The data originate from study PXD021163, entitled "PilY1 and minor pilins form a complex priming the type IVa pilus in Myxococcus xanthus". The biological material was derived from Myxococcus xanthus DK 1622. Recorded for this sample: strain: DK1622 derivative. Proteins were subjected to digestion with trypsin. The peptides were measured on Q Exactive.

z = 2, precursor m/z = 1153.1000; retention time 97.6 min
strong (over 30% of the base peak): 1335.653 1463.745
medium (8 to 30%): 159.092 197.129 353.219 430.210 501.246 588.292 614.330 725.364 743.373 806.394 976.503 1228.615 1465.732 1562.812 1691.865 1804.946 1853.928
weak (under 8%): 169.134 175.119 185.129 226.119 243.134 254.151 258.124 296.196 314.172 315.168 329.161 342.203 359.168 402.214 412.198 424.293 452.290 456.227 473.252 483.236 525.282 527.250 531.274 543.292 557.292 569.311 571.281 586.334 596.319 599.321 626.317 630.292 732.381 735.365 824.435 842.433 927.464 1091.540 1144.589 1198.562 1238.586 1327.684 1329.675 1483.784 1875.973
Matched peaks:
175.119	y1
531.274	y5
588.292	y6
735.365	y7
806.394	y8
976.503	y10
1091.540	y11
1238.586	y12
1335.653	y13
1463.745	y14
732.381	y14(2+)
1562.812	y15
1691.865	y16
1804.946	y17
1875.973	y18
430.210	b4
501.246	b5
614.330	b6
743.373	b7
842.433	b8
1329.675	b12
226.119	b3-H2O
412.198	b4-H2O
483.236	b5-H2O
596.319	b6-H2O
725.364	b7-H2O
824.435	b8-H2O
599.321	b11-NH3(2+)
402.214	a4
473.252	a5
586.334	a6
1144.589	parent-NH3(2+)
185.129	internal AL
243.134	internal LE
258.124	internal AW
314.172	internal ALE
329.161	internal AWA
342.203	internal LEV
159.092	Imm-W
Peptide: ATAWALEVKPFDAVAFGPMGAR
Confidence in the match: 99%
Chemical formula: C107H161N27O28S; Precursor error: +5.6 ppm; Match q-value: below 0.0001; Residues whose order the peaks leave open: A1-W4, A13-V14, P18-A21